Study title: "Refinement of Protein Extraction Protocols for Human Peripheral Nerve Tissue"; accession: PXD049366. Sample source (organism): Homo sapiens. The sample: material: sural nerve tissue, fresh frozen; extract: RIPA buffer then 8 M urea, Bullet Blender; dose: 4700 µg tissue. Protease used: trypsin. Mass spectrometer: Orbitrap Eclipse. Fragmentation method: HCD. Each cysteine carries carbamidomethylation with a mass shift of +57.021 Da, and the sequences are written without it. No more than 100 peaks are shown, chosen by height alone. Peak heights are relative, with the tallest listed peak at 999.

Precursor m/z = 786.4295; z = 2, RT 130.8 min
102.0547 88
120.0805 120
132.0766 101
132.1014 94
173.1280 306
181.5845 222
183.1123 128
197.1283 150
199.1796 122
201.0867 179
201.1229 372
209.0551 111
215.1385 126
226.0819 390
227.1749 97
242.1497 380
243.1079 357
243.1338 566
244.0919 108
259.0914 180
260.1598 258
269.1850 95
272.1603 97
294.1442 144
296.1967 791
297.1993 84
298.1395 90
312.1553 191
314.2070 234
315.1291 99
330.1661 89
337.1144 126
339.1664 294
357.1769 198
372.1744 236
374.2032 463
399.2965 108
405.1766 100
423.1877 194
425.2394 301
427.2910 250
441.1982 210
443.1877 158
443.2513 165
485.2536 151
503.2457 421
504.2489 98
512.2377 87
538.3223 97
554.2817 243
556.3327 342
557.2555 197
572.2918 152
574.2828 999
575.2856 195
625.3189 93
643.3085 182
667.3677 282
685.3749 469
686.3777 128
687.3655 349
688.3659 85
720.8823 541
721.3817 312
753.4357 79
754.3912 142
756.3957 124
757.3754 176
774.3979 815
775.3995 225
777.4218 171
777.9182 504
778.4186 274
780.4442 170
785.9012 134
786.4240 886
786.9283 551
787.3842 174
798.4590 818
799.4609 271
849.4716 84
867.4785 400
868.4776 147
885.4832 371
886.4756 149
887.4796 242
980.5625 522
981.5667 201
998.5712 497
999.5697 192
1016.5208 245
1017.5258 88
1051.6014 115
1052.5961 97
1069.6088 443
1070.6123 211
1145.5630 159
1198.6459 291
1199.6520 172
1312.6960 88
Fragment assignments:
- 102.0547: imm. E
- 132.1014: y1
- 173.1280: a2
- 183.1123: b2-H2O
- 199.1796: internal LL-CO
- 201.0867: internal AE
- 201.1229: b2
- 226.0819: internal EN-H2O
- 227.1749: internal LL
- 242.1497: y2-H2O
- 243.1079: internal NQ
- 243.1338: y2-NH3
- 244.0919: internal EN
- 259.0914: internal EE
- 260.1598: y2
- 272.1603: internal SLA
- 296.1967: b3-H2O
- 297.1993: b3-H2O 13C
- 312.1553: internal ELS-H2O
- 314.2070: b3
- 315.1291: internal AEN
- 330.1661: internal ELS
- 357.1769: y3-NH3
- 372.1744: internal LEE
- 374.2032: y3
- 399.2965: a4
- 427.2910: b4
- 443.1877: internal AENQ
- 443.2513: internal SLLE
- 503.2457: y4
- 504.2489: y4 13C
- 538.3223: b5-H2O
- 556.3327: b5
- 557.2555: y5-NH3
- 574.2828: y5
- 575.2856: y5 13C
- 667.3677: b6-H2O
- 685.3749: b6
- 686.3777: b6 13C
- 687.3655: y6
- 688.3659: y6 13C
- 757.3754: y7-NH3
- 774.3979: y7
- 775.3995: y7 13C
- 777.4218: precursor-H2O^2
- 777.9182: precursor-NH3^2
- 778.4186: precursor-NH3^2 13C
- 780.4442: b7-H2O
- 786.4240: precursor^2
- 786.9283: precursor^2 13C
- 798.4590: b7
- 799.4609: b7 13C
- 867.4785: b8-H2O
- 868.4776: b8-H2O 13C
- 885.4832: b8
- 887.4796: y8
- 980.5625: b9-H2O
- 981.5667: b9-H2O 13C
- 998.5712: b9
- 999.5697: b9 13C
- 1016.5208: y9
- 1017.5258: y9 13C
- 1051.6014: b10-H2O
- 1052.5961: b10-H2O 13C
- 1069.6088: b10
- 1070.6123: b10 13C
- 1145.5630: y10
- 1198.6459: b11
- 1199.6520: b11 13C
- 1312.6960: b12
Leading candidate: LSLLEELSLAENQL [near certain, 99%]
Modified residues: none; Molecular formula: C69H118N16O25; Precursor error: -0.6 ppm; Backbone bonds with an ion: 12 of 13; Source protein: Mimecan (OGN, P20774); Neutral mass: 1570.844 Da; Order not shown by the fragments: L1-S2